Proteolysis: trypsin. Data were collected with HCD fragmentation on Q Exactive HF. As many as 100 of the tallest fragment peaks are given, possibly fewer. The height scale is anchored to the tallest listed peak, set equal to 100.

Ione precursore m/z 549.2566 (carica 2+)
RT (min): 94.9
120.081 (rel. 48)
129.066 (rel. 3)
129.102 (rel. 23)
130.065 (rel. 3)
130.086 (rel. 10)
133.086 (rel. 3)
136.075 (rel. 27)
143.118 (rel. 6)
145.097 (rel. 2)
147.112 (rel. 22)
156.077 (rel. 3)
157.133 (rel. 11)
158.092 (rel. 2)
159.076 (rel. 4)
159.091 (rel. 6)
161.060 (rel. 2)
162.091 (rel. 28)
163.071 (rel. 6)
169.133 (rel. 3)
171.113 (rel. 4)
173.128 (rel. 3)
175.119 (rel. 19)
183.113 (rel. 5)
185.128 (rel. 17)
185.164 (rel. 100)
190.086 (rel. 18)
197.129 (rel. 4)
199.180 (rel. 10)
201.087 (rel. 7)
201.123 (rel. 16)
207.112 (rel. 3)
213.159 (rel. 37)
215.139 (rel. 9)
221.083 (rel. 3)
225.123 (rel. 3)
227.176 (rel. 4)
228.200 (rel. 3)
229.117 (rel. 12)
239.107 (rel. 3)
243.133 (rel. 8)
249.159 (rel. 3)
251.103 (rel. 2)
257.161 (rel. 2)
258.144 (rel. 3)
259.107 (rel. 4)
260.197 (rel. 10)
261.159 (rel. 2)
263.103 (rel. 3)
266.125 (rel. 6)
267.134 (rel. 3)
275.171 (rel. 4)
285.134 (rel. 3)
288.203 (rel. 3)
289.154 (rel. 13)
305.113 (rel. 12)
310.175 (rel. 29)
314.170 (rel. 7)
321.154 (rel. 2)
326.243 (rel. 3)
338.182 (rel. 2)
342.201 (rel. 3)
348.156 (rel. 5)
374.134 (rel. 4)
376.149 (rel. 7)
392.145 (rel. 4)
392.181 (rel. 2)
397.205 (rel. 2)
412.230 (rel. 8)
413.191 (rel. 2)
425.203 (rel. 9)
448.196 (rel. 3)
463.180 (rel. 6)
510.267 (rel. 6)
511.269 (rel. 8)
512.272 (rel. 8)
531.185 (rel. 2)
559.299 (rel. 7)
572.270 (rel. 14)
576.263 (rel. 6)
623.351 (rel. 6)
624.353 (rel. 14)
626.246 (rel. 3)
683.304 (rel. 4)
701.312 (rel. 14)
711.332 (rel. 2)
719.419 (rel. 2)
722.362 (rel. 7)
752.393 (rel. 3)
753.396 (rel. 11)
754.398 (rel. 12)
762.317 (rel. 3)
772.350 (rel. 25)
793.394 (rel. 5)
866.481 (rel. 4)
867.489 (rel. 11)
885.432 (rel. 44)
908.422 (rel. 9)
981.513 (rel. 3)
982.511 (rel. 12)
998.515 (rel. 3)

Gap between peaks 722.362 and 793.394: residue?
A gap of 71.032 fits alanine (A), residue mass 71.037.

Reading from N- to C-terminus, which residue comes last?
Residue: lysine (K).

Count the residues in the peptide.
Residue count: 8.

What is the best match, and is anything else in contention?
  (ac)-FDAYFHQK - 85%
  something else - 15%

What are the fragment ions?
120.081 → F immonium
162.091 → a1
136.075 → Y immonium
129.102 → y1-H2O
147.112 → y1
190.086 → b1
305.113 → b2
130.086 → y1-NH3
908.422 → y7
412.230 → y3
722.362 → y5
559.299 → y4
376.149 → b3
793.394 → y6
348.156 → a3
275.171 → y2
448.196 → int YFH
258.144 → y2-NH3
397.205 → y6++
413.191 → int FHQ
257.161 → y2-H2O

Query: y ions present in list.
y1, y2, y3, y4, y5, y6 and y7.

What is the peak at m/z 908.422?
Ion: y7. m/z: 908.422. Corresponds to the last 7 residues (DAYFHQK), charge 1+.

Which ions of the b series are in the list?
b1, b2 and b3.

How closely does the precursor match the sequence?
m/z (calc) = 549.2562; error = +0.8 ppm.